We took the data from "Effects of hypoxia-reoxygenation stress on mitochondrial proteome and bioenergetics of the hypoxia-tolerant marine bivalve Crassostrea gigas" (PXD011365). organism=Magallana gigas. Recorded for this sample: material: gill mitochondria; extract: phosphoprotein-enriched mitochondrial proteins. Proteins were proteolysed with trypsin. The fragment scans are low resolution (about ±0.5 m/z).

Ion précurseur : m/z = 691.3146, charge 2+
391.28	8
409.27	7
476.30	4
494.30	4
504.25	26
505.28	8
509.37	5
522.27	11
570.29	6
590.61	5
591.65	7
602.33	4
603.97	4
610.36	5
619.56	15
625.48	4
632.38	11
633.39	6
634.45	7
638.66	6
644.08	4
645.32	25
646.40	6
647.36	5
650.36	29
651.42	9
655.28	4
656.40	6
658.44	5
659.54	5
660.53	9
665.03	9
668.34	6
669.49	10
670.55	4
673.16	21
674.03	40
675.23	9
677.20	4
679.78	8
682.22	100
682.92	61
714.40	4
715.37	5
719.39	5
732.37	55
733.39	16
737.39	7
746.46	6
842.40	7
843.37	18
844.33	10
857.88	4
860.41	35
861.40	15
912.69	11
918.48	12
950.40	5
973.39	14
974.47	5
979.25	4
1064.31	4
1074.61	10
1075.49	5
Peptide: SGYTIQSPDDGNK
Certainty: firm
PTMs: none | Precursor mass error: -0.8 ppm | Explained intensity: 60% | Protein: Fibropellin-1 (CGI_10027449, K1QDS6) | Protein's organism: Magallana gigas | Observed mass: 1380.615 Da
Fragment annotation: y6 at 645.32, y7 at 732.37, y8 at 860.41, y9 at 973.39, y10 at 1074.61, y11(2+) at 619.56, b4 at 409.27, b5 at 522.27, b6 at 650.36, b7 at 737.39, y7-H2O at 714.40, y7-NH3 at 715.37, y8-H2O at 842.40, y8-NH3 at 843.37, b4-H2O at 391.28, b5-H2O at 504.25, b6-H2O at 632.38, b7-H2O at 719.39, a5 at 494.30, precursor-H2O(2+) at 682.22, b5-H2O iso1 at 505.28, y6 iso1 at 646.40, b6 iso1 at 651.42, y7 iso1 at 733.39, y8-NH3 iso1 at 844.33, y8 iso1 at 861.40, y9 iso1 at 974.47, y10 iso1 at 1075.49